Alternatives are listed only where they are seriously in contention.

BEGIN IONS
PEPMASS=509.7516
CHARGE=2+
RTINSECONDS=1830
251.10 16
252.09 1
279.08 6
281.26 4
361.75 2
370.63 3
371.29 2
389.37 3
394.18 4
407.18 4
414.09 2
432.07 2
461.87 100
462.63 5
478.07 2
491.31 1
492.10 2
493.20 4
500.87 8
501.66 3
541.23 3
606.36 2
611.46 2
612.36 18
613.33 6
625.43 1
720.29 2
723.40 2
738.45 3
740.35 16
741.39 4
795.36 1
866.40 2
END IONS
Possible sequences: {"DYQAM[+15.9949]LGAK[+6.0201]": "99%"}
Monoisotopic mass: 1017.4897 Da; Precursor error: -1.0 ppm; Bonds covered: 7 of 8; From protein: Keratin, type II cytoskeletal 1b (Krt77, Q6IFZ6); Position in protein: 451-459; Organism: Mus musculus
Assignments: {"a2+": 251.10, "b2+": 279.08, "y3+": 281.26, "y7++": 370.63, "y4+": 394.18, "b3+": 407.18, "precursor-H2O++": 500.87, "y5+": 541.23, "y6+": 612.36, "y6+ isotope": 613.33, "b6+": 738.45, "y7+": 740.35, "y7+ isotope": 741.39, "b7+": 795.36, "b8+": 866.40}

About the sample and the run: Material from Mus musculus was analysed. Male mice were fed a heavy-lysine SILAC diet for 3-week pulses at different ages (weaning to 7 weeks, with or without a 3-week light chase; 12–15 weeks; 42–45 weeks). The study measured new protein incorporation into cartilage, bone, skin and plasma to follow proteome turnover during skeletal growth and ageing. Digestion: trypsin. Fragmentation: CID. The fragment scans are low resolution (about ±0.5 m/z).